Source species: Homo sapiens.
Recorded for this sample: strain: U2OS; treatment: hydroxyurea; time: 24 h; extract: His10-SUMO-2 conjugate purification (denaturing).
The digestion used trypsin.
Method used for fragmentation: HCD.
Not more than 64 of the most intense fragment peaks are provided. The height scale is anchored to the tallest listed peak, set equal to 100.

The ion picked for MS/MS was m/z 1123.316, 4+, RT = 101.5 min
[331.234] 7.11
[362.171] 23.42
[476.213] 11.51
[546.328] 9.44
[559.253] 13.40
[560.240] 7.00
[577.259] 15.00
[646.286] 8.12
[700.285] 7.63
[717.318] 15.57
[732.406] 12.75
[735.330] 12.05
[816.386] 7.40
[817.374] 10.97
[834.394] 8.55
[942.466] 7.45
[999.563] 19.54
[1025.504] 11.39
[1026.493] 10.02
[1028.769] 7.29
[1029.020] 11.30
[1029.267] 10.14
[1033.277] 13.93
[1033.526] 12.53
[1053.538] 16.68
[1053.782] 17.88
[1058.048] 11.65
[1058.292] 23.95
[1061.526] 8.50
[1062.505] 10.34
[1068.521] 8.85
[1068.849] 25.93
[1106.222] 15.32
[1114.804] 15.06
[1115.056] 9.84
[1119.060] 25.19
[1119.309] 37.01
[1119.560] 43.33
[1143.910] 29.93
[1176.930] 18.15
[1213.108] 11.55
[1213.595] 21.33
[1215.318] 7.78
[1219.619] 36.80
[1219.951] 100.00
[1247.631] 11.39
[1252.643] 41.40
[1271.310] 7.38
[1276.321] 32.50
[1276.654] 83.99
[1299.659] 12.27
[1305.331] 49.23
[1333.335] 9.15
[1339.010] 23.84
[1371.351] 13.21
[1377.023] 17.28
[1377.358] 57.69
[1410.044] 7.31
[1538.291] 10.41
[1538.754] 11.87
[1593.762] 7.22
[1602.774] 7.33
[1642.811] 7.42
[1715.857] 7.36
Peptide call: FDVNTSAVQVLIEHIGNLDRAYEFAERC[Carbamidomethyl]NEPAVWSQLAK (90%)
PTMs: carbamidomethylation on C28
Molecular formula: C199H305N55O62S
Bond coverage: 17 of 38
Source protein: Clathrin heavy chain 1 (CLTC, Q00610)
Organism: Homo sapiens
Precursor neutral mass: 4489.235 Da
Residues the ladder does not order: F1-D2, H14-D19, R20-E30, P31-V33, S35-Q36, L37-K39
Annotation: 331.234 = y3 | 362.171 = b3 | 476.213 = b4 | 546.328 = y5 | 559.253 = b5-H2O | 560.240 = b5-NH3 | 577.259 = b5 | 646.286 = b6-H2O | 717.318 = b7-H2O | 732.406 = y6 | 735.330 = b7 | 816.386 = b8-H2O | 817.374 = b8-NH3 | 834.394 = b8 | 999.563 = y9 | 1025.504 = y26+++ | 1033.526 = b19++ | 1061.526 = b10 | 1068.521 = y27+++ | 1068.849 = y27+++ isotope | 1106.222 = y28+++ | 1119.060 = parent-NH3++++ | 1119.309 = parent-NH3++++ isotope | 1119.560 = parent-NH3++++ 2nd isotope | 1143.910 = y29+++ | 1176.930 = y30+++ | 1213.108 = y20++ | 1219.619 = y31+++ | 1219.951 = y31+++ isotope | 1252.643 = y32+++ | 1276.321 = y33+++ | 1276.654 = y33+++ isotope | 1305.331 = y34+++ | 1339.010 = y35+++ | 1377.023 = y36+++ | 1377.358 = y36+++ isotope | 1410.044 = y37+++ | 1593.762 = y27-NH3++